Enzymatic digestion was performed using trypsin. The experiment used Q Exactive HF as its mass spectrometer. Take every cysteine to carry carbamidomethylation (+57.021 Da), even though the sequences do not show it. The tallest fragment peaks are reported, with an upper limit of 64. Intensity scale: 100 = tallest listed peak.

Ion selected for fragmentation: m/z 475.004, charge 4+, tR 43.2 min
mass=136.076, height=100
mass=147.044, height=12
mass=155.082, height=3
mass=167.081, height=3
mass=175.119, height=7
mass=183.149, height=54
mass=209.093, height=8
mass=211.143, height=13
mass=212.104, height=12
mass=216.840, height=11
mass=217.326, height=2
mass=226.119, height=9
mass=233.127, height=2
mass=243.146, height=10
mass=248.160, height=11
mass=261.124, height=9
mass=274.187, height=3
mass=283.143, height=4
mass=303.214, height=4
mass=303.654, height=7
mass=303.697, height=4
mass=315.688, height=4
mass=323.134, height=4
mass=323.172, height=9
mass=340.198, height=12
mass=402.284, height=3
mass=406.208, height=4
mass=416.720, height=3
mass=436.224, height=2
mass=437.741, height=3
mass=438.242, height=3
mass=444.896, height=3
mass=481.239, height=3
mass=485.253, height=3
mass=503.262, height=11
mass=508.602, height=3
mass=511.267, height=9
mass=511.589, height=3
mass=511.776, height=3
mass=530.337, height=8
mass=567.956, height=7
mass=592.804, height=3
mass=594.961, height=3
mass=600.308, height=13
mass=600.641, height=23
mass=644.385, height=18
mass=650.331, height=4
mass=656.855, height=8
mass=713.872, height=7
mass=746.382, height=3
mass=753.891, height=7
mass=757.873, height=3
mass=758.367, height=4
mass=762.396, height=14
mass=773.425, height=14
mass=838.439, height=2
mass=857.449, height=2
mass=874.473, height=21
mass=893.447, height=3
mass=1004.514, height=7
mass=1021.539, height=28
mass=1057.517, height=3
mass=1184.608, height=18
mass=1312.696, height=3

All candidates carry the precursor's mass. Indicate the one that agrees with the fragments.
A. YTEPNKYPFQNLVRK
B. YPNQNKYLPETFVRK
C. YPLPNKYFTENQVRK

Candidate C. The b and y ion matches total 2 for A, 4 for B and 18 for C.

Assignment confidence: 99%
Annotated peaks:
- y2, 303.214
- y3, 402.284
- y4, 530.337
- y5, 644.385
- y6, 773.425
- y7, 874.473
- y7^2+, 437.741
- y8, 1021.539
- y8^2+, 511.267
- y9, 1184.608
- y9^2+, 592.804
- y10, 1312.696
- y10^2+, 656.855
- y10^3+, 438.242
- y11^2+, 713.872
- y12^2+, 762.396
- y12^3+, 508.602
- b2, 261.124
- y7-NH3, 857.449
- y8-NH3, 1004.514
- y12-NH3^2+, 753.891
- b8-H2O^2+, 503.262
- a2, 233.127
- int PL-CO, 183.149
- int PL, 211.143
- int PN, 212.104
- int NK, 243.146
- int PNK, 340.198
- int NKY, 406.208
- int PNKYF, 650.331
- immonium Y, 136.076